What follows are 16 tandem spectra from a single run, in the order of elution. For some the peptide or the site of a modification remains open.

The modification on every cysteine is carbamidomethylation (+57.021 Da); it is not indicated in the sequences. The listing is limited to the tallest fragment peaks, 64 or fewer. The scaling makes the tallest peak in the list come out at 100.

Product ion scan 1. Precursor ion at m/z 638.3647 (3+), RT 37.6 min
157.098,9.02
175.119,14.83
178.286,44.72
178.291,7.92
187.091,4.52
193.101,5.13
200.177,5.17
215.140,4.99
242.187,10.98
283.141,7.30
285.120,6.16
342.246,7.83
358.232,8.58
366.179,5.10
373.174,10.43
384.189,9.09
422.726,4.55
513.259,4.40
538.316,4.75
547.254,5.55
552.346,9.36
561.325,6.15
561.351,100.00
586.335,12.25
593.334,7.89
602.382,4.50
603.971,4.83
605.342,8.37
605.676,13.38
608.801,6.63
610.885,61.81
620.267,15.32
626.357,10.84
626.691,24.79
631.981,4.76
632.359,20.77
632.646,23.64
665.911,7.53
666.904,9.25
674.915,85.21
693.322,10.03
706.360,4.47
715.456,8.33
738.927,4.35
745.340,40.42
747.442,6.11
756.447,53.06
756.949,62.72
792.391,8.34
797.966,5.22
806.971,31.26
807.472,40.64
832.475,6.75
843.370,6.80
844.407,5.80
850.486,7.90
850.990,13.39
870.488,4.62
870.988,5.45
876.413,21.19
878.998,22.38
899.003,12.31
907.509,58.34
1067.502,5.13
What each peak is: b2 157.098 | y1 175.119 | b4-H2O 283.141 | b5-H2O 384.189 | b6-H2O 547.254 | y9-H2O 2+ 552.346 | y9 2+ 561.351 | y15 3+ 586.335 | y16 3+ 605.342 | y16 3+ iso1 605.676 | y10 2+ 610.885 | precursor-H2O 3+ 632.359 | y11-H2O 2+ 665.911 | y11 2+ 674.915 | b7 693.322 | y12-H2O 2+ 747.442 | y12 2+ 756.447 | y12 2+ iso1 756.949 | b8 792.391 | y13-H2O 2+ 797.966 | y13 2+ 806.971 | y13 2+ iso1 807.472 | y14 2+ 850.486 | y14 2+ iso1 850.990 | y15-NH3 2+ 870.488 | y15-NH3 2+ iso1 870.988 | y15 2+ 878.998 | y16-NH3 2+ 899.003 | y16 2+ 907.509
Possible peptides:
#1 VGGSTYQVPVE(+14.02)VRPVRR: 40%
#2 VGGSTYQVPVEVR(+14.02)PVRR: 20%
#3 VGGSTYQVPVEVRPVR(+14.02)R: 20%
Localization is not certain.

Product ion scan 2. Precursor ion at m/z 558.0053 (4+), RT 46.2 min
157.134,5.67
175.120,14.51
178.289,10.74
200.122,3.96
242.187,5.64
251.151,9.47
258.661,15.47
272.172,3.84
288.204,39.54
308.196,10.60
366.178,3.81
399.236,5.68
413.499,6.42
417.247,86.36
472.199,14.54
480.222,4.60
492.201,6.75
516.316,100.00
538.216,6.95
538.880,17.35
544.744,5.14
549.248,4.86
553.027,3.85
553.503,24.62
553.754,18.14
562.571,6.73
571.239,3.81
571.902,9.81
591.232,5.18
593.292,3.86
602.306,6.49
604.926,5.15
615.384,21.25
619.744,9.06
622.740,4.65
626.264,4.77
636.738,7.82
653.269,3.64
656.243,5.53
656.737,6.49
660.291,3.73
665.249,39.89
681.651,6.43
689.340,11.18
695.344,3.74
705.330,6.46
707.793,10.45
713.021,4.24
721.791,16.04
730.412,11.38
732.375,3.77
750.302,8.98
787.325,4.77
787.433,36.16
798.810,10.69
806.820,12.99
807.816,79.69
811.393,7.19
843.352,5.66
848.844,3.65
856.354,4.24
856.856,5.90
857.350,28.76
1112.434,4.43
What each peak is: y1 175.120 | y3-H2O 2+ 200.122 | b2 251.151 | y4 2+ 258.661 | y2 288.204 | y5 2+ 308.196 | y3-H2O 399.236 | y3 417.247 | b8 2+ 492.201 | y4 516.316 | b14 3+ 538.880 | precursor-H2O 4+ 553.503 | precursor-NH3 4+ 553.754 | b15 3+ 571.902 | b5 602.306 | b16 3+ 604.926 | y5 615.384 | b10 2+ 636.738 | b11-H2O 2+ 656.243 | b11-NH3 2+ 656.737 | y17 3+ 660.291 | b11 2+ 665.249 | b12 2+ 721.791 | y6 730.412 | b13 2+ 750.302 | y7 787.433 | b14-H2O 2+ 798.810 | b14 2+ 807.816 | b15-NH3 2+ 848.844 | b15 2+ 857.350 | b9 1112.434
Possible peptides:
#1 LHVHDENNECGIGDVVEIR + an aluminium ion in place of three protons (+23.958 Da) (site open): 90%

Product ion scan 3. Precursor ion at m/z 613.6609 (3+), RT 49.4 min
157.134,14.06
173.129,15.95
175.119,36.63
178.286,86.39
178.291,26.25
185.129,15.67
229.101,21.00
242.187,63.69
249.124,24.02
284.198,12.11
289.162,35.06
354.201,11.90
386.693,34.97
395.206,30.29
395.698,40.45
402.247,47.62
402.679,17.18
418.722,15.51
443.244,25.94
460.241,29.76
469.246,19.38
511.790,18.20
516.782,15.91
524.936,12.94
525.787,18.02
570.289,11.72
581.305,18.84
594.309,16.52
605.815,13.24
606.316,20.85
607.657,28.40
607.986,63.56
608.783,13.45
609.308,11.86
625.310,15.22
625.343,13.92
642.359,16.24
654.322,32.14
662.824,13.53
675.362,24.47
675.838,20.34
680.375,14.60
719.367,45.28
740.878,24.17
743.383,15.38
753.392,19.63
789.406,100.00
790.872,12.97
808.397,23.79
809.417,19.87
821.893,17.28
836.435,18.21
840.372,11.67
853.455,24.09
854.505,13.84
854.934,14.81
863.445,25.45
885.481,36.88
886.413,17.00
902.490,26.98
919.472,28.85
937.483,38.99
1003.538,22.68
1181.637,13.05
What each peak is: y1 175.119 | y2 289.162 | y6-NH3 2+ 386.693 | y6 2+ 395.206 | y3 402.247 | y10-NH3 2+ 594.309 | precursor-H2O 3+ 607.657 | precursor-NH3 3+ 607.986 | y6 789.406 | y7 902.490
Possible peptides:
#1 E(+14.02)IYKSSSKIINCLNR: 25%
#2 EIYK(+14.02)SSSKIINCLNR: 5%
Localization is not certain.

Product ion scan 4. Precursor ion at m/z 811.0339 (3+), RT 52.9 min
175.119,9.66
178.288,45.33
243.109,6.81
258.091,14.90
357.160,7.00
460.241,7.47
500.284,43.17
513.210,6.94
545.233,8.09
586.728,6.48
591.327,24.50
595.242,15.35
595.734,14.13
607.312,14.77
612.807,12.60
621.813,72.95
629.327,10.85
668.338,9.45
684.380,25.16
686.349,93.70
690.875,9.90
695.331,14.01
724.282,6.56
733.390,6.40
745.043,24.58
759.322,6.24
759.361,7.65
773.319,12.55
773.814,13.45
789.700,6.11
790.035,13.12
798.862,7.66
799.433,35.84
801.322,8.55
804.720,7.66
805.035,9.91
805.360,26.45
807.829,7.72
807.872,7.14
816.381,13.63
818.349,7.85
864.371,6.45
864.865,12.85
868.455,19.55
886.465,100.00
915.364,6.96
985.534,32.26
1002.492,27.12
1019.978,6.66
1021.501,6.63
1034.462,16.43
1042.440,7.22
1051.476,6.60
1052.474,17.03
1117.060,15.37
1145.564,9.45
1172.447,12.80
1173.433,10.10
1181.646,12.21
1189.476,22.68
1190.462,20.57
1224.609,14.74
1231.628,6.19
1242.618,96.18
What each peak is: no assignments
Possible peptides: unassigned

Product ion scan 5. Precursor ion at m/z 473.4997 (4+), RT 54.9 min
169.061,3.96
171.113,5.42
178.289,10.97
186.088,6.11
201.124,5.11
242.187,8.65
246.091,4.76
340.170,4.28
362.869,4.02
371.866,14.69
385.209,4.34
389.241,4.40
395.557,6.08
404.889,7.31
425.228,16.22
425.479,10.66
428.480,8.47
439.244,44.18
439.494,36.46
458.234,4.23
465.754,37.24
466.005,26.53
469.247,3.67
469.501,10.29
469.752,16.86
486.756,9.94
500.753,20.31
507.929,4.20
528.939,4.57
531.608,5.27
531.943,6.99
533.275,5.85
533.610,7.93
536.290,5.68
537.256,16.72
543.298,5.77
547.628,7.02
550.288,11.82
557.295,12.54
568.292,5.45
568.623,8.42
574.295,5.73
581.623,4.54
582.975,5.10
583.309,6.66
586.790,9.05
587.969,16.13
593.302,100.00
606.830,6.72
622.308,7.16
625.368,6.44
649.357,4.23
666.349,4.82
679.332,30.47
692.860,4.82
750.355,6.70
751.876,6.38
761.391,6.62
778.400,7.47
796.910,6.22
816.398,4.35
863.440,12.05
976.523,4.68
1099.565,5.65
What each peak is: b2 171.113 | b10 3+ 371.866 | y3 389.241 | y7 2+ 458.234 | precursor-NH3 4+ 469.247 | y12 3+ 507.929 | y13 3+ 531.608 | y13 3+ iso1 531.943 | b10 2+ 557.295 | y14 3+ 574.295 | y15 3+ 593.302 | y5 649.357 | y11 2+ 692.860 | b13 2+ 751.876 | y12 2+ 761.391 | y6 778.400 | y13 2+ 796.910 | b8 863.440 | b9 976.523
Possible peptides:
#1 IGQAHDIQIHEPYLEK: 75%

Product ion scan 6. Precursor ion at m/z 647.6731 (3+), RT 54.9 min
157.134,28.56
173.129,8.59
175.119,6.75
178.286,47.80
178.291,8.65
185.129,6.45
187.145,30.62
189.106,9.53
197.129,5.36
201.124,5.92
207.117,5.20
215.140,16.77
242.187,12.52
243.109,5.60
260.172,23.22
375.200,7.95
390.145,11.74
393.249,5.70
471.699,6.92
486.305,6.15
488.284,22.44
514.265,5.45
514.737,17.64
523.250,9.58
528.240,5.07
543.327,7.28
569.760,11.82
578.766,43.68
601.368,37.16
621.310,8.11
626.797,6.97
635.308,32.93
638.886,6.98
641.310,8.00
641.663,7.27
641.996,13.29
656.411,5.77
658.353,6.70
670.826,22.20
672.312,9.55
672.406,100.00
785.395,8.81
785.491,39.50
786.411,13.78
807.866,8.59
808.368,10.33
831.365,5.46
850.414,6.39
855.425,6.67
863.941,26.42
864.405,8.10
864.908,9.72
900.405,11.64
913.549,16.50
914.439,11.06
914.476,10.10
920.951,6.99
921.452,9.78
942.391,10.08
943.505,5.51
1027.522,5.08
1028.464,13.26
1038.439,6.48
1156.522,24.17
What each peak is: internal IA-CO 157.134 | y1 175.119 | internal IA 185.129 | a2 187.145 | b2-H2O 197.129 | b2 215.140 | y3 375.200 | y7 2+ 393.249 | y4 488.284 | b8 2+ 514.737 | b9-H2O 2+ 569.760 | b9 2+ 578.766 | y5 601.368 | b10-NH3 2+ 626.797 | b10 2+ 635.308 | precursor-NH3 3+ 641.996 | b11 2+ 670.826 | y6 672.406 | y7 785.491 | y14-NH3 2+ 855.425 | y14 2+ 863.941 | b7 900.405 | y8 913.549 | b8 1028.464 | b9 1156.522
Possible peptides:
#1 TLPHYCQQQIAIID(+14.02)AR: 50%
#2 TLPHYCQQQIAIIDAR(+14.02): 30%
Localization is not certain.

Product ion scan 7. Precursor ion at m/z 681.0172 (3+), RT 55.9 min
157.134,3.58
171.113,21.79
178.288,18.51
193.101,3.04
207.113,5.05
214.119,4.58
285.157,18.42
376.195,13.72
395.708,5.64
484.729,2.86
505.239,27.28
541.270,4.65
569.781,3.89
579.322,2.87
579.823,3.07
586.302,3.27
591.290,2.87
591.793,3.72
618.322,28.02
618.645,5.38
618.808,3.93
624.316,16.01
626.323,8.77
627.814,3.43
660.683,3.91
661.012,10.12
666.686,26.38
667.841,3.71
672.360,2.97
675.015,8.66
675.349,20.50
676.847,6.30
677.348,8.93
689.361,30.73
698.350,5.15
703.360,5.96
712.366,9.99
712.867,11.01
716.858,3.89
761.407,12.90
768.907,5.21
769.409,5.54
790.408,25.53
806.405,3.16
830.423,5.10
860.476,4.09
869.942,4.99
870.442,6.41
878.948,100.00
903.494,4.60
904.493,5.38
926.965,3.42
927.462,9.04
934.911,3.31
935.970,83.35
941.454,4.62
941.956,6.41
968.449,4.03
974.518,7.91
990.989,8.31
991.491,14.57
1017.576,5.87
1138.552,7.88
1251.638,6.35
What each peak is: b2 171.113 | internal VN 214.119 | b3 285.157 | y3 376.195 | y7 2+ 395.708 | y4 505.239 | b10 2+ 569.781 | y15 3+ 586.302 | y5 618.322 | y16 3+ 624.316 | b11 2+ 626.323 | b12-H2O 2+ 667.841 | precursor-H2O 3+ 675.015 | precursor-NH3 3+ 675.349 | b12 2+ 676.847 | b12 2+ iso1 677.348 | y6 689.361 | b13-H2O 2+ 703.360 | b13 2+ 712.366 | b13 2+ iso1 712.867 | y12 2+ 716.858 | b14 2+ 768.907 | b14 2+ iso1 769.409 | y7 790.408 | y14 2+ 830.423 | y15-H2O 2+ 869.942 | y15-NH3 2+ 870.442 | y15 2+ 878.948 | y8 903.494 | y16-H2O 2+ 926.965 | y16-NH3 2+ 927.462 | y16 2+ 935.970 | b10 1138.552 | b11 1251.638
Possible peptides:
#1 AVNPNIRDDE(+14.02)LTAIESNR: 35%
#2 AVNPNIR(+14.02)DDELTAIESNR: 20%
#3 AVNPNIRD(+14.02)DELTAIESNR: 15%
#4 AVNPNIRDD(+14.02)ELTAIESNR: 15%
Localization is not certain.

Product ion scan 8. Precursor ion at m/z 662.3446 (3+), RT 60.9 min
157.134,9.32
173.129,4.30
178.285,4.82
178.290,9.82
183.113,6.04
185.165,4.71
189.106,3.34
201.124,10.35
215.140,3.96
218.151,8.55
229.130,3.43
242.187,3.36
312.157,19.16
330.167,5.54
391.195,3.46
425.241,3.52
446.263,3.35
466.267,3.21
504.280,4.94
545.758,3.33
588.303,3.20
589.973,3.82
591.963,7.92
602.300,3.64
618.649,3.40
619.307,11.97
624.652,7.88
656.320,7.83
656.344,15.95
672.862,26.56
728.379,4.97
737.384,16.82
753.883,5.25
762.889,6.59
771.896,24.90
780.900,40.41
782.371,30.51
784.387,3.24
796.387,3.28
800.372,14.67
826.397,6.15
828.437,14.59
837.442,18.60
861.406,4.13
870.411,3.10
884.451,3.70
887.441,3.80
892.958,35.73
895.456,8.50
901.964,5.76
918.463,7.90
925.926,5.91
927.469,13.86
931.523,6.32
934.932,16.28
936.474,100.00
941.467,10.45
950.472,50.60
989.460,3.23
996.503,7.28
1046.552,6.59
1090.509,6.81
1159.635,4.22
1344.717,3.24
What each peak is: a2 173.129 | b2-H2O 183.113 | b2 201.124 | internal TL 215.140 | y2 218.151 | b3-H2O 312.157 | b3 330.167 | b4-H2O 425.241 | y4 446.263 | y8 2+ 466.267 | y17 3+ 624.652 | precursor-H2O 3+ 656.344 | y12 2+ 672.862 | y13-H2O 2+ 728.379 | y13 2+ 737.384 | y14-H2O 2+ 762.889 | y14 2+ 771.896 | b8 826.397 | y15 2+ 828.437 | b16 2+ 884.451 | y16 2+ 892.958 | y17-H2O 2+ 927.469 | y8 931.523 | y17 2+ 936.474 | y9 1046.552 | y10 1159.635 | y12 1344.717
Possible peptides:
#1 ISELS(-18.01)EGQIDTLRDEVAK: 45%
#2 ISELSE(-18.01)GQIDTLRDEVAK: 30%
#3 ISE(-18.01)LSEGQIDTLRDEVAK: 5%
Localization is not certain.

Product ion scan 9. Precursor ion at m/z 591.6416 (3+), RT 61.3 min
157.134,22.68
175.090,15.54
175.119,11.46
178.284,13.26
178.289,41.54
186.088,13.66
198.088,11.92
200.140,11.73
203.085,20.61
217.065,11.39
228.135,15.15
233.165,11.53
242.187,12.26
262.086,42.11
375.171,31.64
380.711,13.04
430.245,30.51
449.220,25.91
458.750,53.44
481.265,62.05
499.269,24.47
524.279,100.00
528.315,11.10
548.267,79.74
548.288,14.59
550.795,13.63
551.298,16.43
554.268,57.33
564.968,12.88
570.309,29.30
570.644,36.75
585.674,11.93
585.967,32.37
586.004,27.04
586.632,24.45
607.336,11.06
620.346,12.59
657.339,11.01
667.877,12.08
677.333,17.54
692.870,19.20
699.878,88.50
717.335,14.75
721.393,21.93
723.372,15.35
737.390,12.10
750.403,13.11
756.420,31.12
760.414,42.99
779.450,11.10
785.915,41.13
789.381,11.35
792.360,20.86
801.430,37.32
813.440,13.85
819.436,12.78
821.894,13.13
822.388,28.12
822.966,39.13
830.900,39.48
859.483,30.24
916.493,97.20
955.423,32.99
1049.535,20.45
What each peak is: b2-CH4SO 198.088 | y2-H2O 200.140 | b2 262.086 | b3 375.171 | y10 2+ 550.795 | y10 2+ iso1 551.298 | precursor-CH4SO 3+ 570.309 | precursor-CH4SO 3+ iso1 570.644 | precursor-NH3 3+ 585.967 | y11 2+ 607.336 | y6 620.346 | y13 2+ 699.878 | y14 2+ 756.420 | y15 2+ 813.440
Possible peptides:
#1 M(+15.99)NIGQILETHLSMAAK: 40%

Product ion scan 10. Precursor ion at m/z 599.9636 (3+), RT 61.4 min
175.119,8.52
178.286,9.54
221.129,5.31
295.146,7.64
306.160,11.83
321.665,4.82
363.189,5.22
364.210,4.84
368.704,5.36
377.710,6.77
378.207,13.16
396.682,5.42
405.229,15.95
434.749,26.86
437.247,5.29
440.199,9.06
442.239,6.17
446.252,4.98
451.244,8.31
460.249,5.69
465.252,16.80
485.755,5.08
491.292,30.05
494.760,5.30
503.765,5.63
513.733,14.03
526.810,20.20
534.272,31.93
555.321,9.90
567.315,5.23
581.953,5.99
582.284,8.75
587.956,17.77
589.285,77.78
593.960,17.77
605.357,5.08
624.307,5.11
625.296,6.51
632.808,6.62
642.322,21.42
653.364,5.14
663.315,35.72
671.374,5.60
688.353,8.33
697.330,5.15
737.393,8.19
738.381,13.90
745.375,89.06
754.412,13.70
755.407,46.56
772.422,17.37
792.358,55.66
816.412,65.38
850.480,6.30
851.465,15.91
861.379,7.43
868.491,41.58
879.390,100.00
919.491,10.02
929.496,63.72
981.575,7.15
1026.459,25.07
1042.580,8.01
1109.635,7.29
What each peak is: no assignments
Possible peptides: unassigned

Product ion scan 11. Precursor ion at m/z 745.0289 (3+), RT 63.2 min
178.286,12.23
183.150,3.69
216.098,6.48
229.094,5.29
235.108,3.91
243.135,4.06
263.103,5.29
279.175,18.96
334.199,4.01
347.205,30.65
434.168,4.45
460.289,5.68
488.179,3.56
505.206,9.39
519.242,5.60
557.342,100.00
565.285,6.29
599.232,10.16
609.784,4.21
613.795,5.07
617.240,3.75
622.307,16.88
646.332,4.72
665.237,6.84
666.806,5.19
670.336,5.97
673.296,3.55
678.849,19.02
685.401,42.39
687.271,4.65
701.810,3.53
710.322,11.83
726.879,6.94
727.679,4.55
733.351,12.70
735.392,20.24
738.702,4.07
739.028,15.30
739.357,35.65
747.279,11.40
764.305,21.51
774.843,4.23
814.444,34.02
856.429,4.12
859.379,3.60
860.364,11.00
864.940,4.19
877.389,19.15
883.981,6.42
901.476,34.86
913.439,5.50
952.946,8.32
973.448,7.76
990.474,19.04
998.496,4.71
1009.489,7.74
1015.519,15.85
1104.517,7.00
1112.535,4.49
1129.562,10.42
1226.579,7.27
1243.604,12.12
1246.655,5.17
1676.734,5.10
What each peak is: internal NN 229.094 | a2 235.108 | b2 263.103 | y5 2+ 279.175 | y6-H2O 2+ 334.199 | y3 347.205 | b4 434.168 | y4 460.289 | b5-NH3 488.179 | b5 505.206 | y5 557.342 | y10 2+ 565.285 | y11-NH3 2+ 613.795 | y11 2+ 622.307 | b6 665.237 | y12-NH3 2+ 670.336 | y12 2+ 678.849 | y6 685.401 | y13-NH3 2+ 726.879 | y13 2+ 735.392 | precursor-H2O 3+ 739.028 | precursor-NH3 3+ 739.357 | b7-NH3 747.279 | b7 764.305 | y7 814.444 | y15-NH3 2+ 856.429 | b8-H2O 859.379 | b8-NH3 860.364 | y15 2+ 864.940 | b8 877.389 | y8 901.476 | b9-NH3 973.448 | b9 990.474 | y9-NH3 998.496 | y9 1015.519 | b10 1104.517 | y10-NH3 1112.535 | y10 1129.562 | y11-NH3 1226.579 | y11 1243.604 | b15 1676.734
Possible peptides:
#1 FDGNACVLLNNNSEQPIGTR(+14.02): 85%

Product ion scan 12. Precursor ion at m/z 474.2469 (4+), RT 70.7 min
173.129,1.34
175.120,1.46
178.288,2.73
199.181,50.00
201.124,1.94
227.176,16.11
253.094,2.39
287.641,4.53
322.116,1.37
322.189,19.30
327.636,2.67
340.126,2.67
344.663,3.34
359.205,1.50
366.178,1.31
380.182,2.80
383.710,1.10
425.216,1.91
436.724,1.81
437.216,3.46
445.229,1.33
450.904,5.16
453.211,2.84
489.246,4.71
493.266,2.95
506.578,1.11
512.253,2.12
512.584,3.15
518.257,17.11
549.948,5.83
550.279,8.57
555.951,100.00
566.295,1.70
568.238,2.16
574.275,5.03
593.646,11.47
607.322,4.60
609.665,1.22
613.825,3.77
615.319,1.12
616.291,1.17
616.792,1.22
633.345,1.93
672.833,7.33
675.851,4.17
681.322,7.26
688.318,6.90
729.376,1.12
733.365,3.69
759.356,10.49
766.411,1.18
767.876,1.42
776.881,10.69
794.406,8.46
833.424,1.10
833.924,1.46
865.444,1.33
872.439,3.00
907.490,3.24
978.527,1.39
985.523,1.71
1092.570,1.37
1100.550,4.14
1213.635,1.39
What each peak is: no assignments
Possible peptides: no confident match

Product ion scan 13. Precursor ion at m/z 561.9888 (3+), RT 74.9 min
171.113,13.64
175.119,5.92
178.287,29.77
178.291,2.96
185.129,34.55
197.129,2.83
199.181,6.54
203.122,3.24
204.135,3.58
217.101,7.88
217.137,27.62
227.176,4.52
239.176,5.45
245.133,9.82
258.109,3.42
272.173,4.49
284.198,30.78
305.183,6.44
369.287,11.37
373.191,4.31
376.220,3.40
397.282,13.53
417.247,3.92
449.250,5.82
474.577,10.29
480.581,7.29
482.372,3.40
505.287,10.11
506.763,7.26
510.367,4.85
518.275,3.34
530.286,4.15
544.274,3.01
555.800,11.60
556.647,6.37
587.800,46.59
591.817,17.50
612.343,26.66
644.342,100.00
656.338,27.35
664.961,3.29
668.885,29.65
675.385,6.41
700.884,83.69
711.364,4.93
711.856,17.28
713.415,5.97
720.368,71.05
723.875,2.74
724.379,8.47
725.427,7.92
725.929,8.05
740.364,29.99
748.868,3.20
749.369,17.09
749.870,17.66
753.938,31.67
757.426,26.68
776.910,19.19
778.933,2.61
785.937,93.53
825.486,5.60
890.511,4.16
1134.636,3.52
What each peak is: no assignments
Possible peptides: none found

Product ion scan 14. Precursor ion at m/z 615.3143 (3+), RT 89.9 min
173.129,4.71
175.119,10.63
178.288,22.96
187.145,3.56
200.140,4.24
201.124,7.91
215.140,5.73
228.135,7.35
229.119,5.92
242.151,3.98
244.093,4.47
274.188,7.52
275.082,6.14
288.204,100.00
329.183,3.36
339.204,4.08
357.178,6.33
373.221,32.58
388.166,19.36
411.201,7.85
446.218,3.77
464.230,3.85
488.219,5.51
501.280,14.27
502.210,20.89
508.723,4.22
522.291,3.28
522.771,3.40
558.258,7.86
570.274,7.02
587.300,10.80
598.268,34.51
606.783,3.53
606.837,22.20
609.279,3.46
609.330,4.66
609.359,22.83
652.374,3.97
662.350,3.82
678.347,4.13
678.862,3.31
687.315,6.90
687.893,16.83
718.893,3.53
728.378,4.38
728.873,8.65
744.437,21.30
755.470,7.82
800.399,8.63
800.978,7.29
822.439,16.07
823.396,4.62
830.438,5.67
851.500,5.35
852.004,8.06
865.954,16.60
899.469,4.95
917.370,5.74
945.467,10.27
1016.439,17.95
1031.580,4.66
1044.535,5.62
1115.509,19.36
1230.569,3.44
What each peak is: b3 244.093 | a4 329.183 | internal LQP 339.204 | b4 357.178 | y3 373.221 | y8-H2O 2+ 464.230 | b5 488.219 | y4 501.280 | y9 2+ 522.771 | b6-H2O 598.268 | y12 2+ 678.862 | b7 687.315 | b8 800.399 | y7 830.438 | b9 899.469 | y8 945.467 | y9 1044.535 | b12 1230.569
Possible peptides:
#1 GADLMQALVDSELQPSR(+14.02): 75%

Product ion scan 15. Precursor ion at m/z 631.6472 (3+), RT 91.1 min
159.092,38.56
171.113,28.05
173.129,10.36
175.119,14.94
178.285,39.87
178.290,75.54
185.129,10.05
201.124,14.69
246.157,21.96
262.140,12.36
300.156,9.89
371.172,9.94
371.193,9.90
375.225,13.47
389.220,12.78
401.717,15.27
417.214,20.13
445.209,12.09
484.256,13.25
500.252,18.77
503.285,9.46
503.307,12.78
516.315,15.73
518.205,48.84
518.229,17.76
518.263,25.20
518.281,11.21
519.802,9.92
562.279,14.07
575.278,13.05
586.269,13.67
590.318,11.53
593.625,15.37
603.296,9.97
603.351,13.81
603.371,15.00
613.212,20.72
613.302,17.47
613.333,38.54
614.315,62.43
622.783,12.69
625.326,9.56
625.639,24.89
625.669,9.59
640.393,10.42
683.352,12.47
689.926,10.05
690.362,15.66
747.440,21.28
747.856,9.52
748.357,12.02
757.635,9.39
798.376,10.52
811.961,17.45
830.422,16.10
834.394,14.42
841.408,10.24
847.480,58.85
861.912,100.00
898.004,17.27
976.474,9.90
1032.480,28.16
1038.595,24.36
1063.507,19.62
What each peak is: no assignments
Possible peptides: no confident match

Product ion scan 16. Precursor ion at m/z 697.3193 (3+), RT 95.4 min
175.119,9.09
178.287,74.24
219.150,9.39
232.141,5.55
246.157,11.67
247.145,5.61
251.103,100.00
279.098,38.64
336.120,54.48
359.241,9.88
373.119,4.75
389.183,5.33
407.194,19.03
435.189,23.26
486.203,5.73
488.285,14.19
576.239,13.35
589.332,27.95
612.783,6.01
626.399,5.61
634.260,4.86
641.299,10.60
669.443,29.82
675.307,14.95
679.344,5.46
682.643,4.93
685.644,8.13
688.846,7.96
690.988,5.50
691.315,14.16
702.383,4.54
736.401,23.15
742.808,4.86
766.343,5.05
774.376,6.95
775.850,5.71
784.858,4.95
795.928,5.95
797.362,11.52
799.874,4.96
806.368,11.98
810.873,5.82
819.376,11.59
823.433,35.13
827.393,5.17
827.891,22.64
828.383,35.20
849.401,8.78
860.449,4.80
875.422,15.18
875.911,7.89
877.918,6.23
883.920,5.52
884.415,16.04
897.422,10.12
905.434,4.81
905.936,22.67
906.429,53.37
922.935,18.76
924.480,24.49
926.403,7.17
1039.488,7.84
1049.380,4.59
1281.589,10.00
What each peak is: y1 175.119 | y2 246.157 | a2 251.103 | b2 279.098 | b3 336.120 | y3 359.241 | a4 407.194 | b4 435.189 | y4 488.285 | y5 589.332 | precursor-H2O 3+ 691.315 | y6 736.401 | y14 2+ 799.874 | y15-H2O 2+ 819.376 | y7 823.433 | y15 2+ 828.383 | y16 2+ 877.918 | y17-H2O 2+ 897.422 | y17 2+ 906.429 | y8 924.480 | b10-H2O 1049.380
Possible peptides:
#1 DYGVGSDVYSVTSFTELAR, carrying an aluminium ion in place of three protons (+23.958 Da) at an undetermined site: 90%

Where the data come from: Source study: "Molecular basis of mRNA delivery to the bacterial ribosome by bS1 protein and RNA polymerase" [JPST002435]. Sample from Escherichia coli. Whole-cell cross-linking of E. coli, RpoB pull-down, digestion, peptide size-exclusion chromatography fractionation; LC-MS/MS on Orbitrap Fusion Lumos. The sample: fraction: peptide SEC fraction 9. The peptides come from proteins digested with trypsin. Mass spectrometer: Orbitrap Fusion Lumos. Fragmentation method: HCD.